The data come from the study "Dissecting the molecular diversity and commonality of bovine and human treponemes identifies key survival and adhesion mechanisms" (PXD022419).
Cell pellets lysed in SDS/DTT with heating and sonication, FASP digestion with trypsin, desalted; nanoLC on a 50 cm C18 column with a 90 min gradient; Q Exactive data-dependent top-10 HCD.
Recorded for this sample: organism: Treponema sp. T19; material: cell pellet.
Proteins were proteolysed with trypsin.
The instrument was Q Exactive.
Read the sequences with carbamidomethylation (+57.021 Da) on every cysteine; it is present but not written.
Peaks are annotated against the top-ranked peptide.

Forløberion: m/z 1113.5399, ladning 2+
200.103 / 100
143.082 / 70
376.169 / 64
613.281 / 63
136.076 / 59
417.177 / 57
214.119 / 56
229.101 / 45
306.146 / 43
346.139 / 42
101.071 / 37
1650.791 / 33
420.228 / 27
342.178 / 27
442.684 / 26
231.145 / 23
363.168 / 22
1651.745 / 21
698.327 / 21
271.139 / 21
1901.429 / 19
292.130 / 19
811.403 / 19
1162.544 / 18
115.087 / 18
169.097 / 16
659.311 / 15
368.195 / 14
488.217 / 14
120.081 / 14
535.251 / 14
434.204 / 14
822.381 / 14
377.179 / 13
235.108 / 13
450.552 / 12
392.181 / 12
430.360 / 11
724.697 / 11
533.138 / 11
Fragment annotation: [(420.228, "y3 +LCK"), (535.251, "y4 +D"), (811.403, "y6 +LY"), (1162.544, "y9 +TSY"), (1650.791, "y13"), (143.082, "b2 +AA"), (214.119, "b3 +A"), (342.178, "b4 +Q"), (488.217, "b5-NH3"), (115.087, "a2"), (271.139, "internal AAQ"), (363.168, "internal AQY"), (376.169, "internal PMF"), (392.181, "internal LYD"), (434.204, "internal AAQY"), (101.071, "Imm-Q"), (120.081, "Imm-F"), (136.076, "Imm-Y")]
Call: AAAQYAPMFITSYLYDLCK
Est. probability: 99%
Mods: only the fixed ones; Error: +5.2 ppm; Explained intensity: 47%; Bond coverage: 8 of 18; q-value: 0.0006; Protein: Arginine--tRNA ligase (argS, A0AA87TEW0); Location: 520-538; Order not fixed by the main ion series: Y5-A6, P7-I10, T11-Y13, L14-Y15, L17-K19